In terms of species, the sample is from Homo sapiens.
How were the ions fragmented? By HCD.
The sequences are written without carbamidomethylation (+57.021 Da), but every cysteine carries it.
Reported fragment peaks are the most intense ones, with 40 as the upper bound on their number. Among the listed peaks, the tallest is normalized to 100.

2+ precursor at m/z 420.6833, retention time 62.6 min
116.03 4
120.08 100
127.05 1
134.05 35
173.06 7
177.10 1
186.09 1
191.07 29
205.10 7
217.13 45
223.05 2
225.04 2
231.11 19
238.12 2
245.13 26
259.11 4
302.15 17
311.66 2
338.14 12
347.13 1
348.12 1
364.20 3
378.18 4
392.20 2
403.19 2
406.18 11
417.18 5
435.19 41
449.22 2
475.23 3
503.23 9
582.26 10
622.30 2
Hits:
#1 (pyro)-QFFPFGD 99%
Modifications: cyclisation to pyroglutamate on the N-terminus | Molecular formula: C43H49N7O11 | Calculated mass: 839.3490 Da | Precursor error: +3.6 ppm | Bonds covered: 5 of 6 | Source protein: Neuronal calcium sensor 1 (NCS1, P62166) | Residues: 54-60 | Species: Homo sapiens | Order not shown by the fragments: Q1-F2
Identified fragments: 134.05 y_1, 191.07 y_2, 338.14 y_3, 435.19 y_4, 582.26 y_5, 259.11 b_2, 406.18 b_3, 503.23 b_4, 116.03 y_1-H2O, 173.06 y_2-H2O, 417.18 y_4-H2O, 231.11 a_2, 378.18 a_3, 475.23 a_4, 177.10 internal-FG-CO, 205.10 internal-FG, 217.13 internal-FP-CO, 245.13 internal-FP, 302.15 internal-PFG, 392.20 internal-FFP, 449.22 internal-FPFG, 120.08 immonium F